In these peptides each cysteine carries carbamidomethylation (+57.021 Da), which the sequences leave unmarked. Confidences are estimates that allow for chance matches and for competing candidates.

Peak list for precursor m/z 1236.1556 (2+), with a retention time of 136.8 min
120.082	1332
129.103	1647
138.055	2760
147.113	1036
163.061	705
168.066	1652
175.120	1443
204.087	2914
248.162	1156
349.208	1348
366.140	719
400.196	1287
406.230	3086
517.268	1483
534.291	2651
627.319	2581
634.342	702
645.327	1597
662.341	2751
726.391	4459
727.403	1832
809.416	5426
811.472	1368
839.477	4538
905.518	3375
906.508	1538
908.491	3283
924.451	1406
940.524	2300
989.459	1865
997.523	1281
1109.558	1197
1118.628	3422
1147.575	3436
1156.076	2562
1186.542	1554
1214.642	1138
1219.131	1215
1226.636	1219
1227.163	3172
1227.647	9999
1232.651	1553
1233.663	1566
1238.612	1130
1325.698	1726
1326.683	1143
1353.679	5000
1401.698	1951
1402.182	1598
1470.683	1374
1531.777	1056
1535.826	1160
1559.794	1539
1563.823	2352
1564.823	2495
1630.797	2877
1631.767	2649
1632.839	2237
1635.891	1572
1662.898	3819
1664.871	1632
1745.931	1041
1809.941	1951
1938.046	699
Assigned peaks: 147.113 y1 | 248.162 y2 | 349.208 y3 | 406.230 y4 | 534.291 y5 | 662.341 y6 | 809.416 y7 | 908.491 y8 | 1118.628 y10 | 1531.777 y14 | 1632.839 y15 | 1745.931 y16 | 400.196 b3 | 627.319 b5 | 726.391 b6 | 839.477 b7 | 940.524 b8 | 1353.679 b12 | 1563.823 b14 | 1662.898 b15 | 1809.941 b16 | 1938.046 b17 | 129.103 y1-H2O | 517.268 y5-NH3 | 645.327 y6-NH3 | 1325.698 a12 | 1535.826 a14 | 1227.163 precursor-H2O++ | 1227.647 precursor-NH3++ | 120.082 F immonium | 1564.823 b14 iso1
Putative IDs:
* RNENLVITGNNQPIVFQQGTTK (0.99)
Matched intensity: 59% | Protein match: Beta-sarcoglycan (SGCB, Q16585) | Position in protein: 131-152 | Species: Homo sapiens

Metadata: The sample was sourced from Homo sapiens. Recorded for this sample: material: cells; extract: HLA class I bound peptides (immunoprecipitation); fraction: SCX fraction 2. Which fragmentation method? HCD.